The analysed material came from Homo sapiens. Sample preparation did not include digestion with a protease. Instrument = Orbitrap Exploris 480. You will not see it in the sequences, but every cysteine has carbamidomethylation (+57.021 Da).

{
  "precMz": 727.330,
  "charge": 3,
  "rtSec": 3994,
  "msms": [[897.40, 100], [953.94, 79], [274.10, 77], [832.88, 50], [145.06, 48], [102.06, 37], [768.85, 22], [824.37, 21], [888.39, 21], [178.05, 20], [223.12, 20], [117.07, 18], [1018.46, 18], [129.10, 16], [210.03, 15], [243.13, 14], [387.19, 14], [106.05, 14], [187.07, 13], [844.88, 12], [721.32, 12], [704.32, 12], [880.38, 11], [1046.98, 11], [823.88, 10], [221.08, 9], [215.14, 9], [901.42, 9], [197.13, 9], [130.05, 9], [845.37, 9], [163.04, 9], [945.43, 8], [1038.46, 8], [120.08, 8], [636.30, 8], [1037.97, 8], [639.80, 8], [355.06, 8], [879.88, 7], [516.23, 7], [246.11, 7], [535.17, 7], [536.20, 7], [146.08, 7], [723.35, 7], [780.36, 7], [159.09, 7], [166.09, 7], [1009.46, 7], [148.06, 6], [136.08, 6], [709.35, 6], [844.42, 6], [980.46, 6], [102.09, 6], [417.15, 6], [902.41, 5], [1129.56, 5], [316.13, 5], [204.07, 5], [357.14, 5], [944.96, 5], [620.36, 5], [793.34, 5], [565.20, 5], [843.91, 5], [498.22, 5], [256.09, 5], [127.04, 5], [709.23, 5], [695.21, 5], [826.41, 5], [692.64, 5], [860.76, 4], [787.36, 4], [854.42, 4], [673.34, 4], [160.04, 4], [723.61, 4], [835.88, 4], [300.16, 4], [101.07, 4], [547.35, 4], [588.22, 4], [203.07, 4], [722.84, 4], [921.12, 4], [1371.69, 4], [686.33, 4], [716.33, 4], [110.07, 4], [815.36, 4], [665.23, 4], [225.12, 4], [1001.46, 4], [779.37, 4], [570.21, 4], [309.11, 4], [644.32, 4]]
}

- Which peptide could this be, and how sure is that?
  SGELEQEEERLSKEWEDS
Match confidence: 99%

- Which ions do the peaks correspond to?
  101.07,immonium Q
102.06,immonium E
106.05,y1
117.07,a2
145.06,b2
159.09,immonium W
187.07,GE internal
203.07,y2-H2O
215.14,EL-CO internal
221.08,y2
225.12,EL-H2O internal
243.13,EL internal
246.11,a3
256.09,b3-H2O
274.10,b3
300.16,GEL internal
316.13,EW internal
387.19,b4
498.22,b5-H2O
516.23,b5
536.20,y4
639.80,y10(2+)
704.32,y11(2+)
721.32,p-H2O(3+)
768.85,y12(2+)
793.34,y6
823.88,y13-H2O(2+)
824.37,y13-NH3(2+)
832.88,y13(2+)
880.38,y7
888.39,y14-H2O(2+)
897.40,y14(2+)
945.43,y15-NH3(2+)
953.94,y15(2+)
980.46,b16(2+)
1009.46,y16-H2O(2+)
1018.46,y16(2+)
1037.97,b17(2+)
1038.46,y17-NH3(2+)
1046.98,y17(2+)

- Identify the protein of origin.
  Chromogranin-A (CHGA, P10645), residues 322 to 339.

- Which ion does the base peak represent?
  The peak at m/z 897.40 is y14(2+): the last 14 residues (EQEEERLSKEWEDS), charge 2+.

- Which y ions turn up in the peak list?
  y1, y2, y4, y6, y7, y10, y11, y12, y13, y14, y15, y16 and y17.

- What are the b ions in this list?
  b2, b3, b4, b5, b16 and b17.